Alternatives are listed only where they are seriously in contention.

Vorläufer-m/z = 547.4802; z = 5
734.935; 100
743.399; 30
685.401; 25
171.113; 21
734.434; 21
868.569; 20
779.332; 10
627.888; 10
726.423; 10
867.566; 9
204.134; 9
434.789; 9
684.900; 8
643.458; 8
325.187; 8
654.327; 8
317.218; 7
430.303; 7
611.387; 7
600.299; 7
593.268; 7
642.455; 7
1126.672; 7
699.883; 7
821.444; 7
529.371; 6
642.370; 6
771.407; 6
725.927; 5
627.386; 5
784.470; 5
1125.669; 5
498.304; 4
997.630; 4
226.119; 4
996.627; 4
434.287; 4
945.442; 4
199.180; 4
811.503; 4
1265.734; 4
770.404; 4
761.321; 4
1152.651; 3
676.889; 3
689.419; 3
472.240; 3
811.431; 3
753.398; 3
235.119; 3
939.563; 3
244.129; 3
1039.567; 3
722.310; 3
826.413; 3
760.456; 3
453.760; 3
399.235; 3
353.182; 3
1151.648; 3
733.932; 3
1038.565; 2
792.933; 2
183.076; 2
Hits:
1) EAGLPHTAADEGVSDSEKQSLLTHLK 90%
PTMs: none
Chemical formula: C116H189N33O43
Matched intensity: 15%
Cleavages seen: 9 of 25
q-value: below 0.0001
Precursor neutral mass: 2732.365 Da
Order taken from the database: E1-E11, S16-K18, S20-L21, T23-K26
Peak identities:
734.935; 100 unassigned
743.399; 30 y13 2+
685.401; 25 unassigned
171.113; 21 unassigned
734.434; 21 unassigned
868.569; 20 unassigned
779.332; 10 unassigned
627.888; 10 unassigned
726.423; 10 unassigned
867.566; 9 unassigned
204.134; 9 unassigned
434.789; 9 unassigned
684.900; 8 unassigned
643.458; 8 unassigned
325.187; 8 unassigned
654.327; 8 unassigned
317.218; 7 unassigned
430.303; 7 unassigned
611.387; 7 y5
600.299; 7 unassigned
593.268; 7 unassigned
642.455; 7 unassigned
1126.672; 7 unassigned
699.883; 7 y12 2+
821.444; 7 y15 2+
529.371; 6 unassigned
642.370; 6 y11 2+
771.407; 6 unassigned
725.927; 5 unassigned
627.386; 5 unassigned
784.470; 5 unassigned
1125.669; 5 unassigned
498.304; 4 y4
997.630; 4 unassigned
226.119; 4 unassigned
996.627; 4 unassigned
434.287; 4 unassigned
945.442; 4 b10-H2O
199.180; 4 unassigned
811.503; 4 y7
1265.734; 4 unassigned
770.404; 4 unassigned
761.321; 4 unassigned
1152.651; 3 unassigned
676.889; 3 unassigned
689.419; 3 unassigned
472.240; 3 unassigned
811.431; 3 unassigned
753.398; 3 unassigned
235.119; 3 unassigned
939.563; 3 y8
244.129; 3 unassigned
1039.567; 3 unassigned
722.310; 3 unassigned
826.413; 3 unassigned
760.456; 3 unassigned
453.760; 3 unassigned
399.235; 3 unassigned
353.182; 3 b4-H2O
1151.648; 3 unassigned
733.932; 3 unassigned
1038.565; 2 unassigned
792.933; 2 y14 2+
183.076; 2 b2-H2O
Probably co-isolated: AVVDKEQPQLVILGK, 3+, precursor 546.33. Ions: b2 171.113; y2 204.134; y3 317.218; y4 430.303; y5 529.371; y6 642.455; b7 770.404; y8 867.566

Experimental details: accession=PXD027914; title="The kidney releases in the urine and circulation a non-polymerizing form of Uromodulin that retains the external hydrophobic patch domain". Recorded for this sample: organism: Homo sapiens; method: Orbitrap Fusion Lumos, trypsin digest, EThcD. Digested with trypsin. The method of fragmentation was HCD.